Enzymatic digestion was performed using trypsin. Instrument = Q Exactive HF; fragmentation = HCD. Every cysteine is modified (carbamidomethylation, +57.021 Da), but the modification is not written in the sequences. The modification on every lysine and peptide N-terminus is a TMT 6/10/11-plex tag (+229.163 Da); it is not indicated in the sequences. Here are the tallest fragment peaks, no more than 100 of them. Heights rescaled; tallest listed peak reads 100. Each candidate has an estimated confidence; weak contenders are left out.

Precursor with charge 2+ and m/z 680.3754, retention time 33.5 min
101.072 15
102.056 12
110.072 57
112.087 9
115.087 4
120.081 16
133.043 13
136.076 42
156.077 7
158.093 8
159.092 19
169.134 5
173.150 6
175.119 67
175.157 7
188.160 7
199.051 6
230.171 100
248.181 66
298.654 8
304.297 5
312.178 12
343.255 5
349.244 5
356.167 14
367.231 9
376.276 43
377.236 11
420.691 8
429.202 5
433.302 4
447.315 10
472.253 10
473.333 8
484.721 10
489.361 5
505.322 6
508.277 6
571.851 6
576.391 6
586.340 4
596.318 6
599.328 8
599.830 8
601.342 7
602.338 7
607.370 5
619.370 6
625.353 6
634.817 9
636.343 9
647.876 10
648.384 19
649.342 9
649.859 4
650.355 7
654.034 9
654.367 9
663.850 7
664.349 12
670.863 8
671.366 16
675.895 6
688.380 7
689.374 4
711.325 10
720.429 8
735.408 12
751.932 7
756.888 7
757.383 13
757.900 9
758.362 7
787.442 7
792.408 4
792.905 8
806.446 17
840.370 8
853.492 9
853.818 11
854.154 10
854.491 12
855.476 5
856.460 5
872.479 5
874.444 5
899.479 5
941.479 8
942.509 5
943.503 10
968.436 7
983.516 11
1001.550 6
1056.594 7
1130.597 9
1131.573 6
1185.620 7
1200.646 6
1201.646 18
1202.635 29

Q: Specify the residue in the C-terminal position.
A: Arginine, R.

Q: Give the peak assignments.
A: y1 = 175.119; y5 = 625.353; y8 = 983.516; b1 = 377.236; b2 = 508.277; b3 = 636.343; b4 = 735.408; b5 = 806.446; b6 = 943.503; b6^2+ = 472.253; b7 = 1056.594; b8 = 1185.620; y1-NH3 = 158.093; a1 = 349.244; precursor-H2O^2+ = 671.366; imm Q = 101.072; imm E = 102.056; imm H = 110.072; imm R-NH3 = 112.087; imm F = 120.081; whole tag = 230.171

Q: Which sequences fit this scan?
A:
* FMQVAHLER - 0.99

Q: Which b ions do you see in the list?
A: b1, b2, b3, b4, b5, b6, b7 and b8.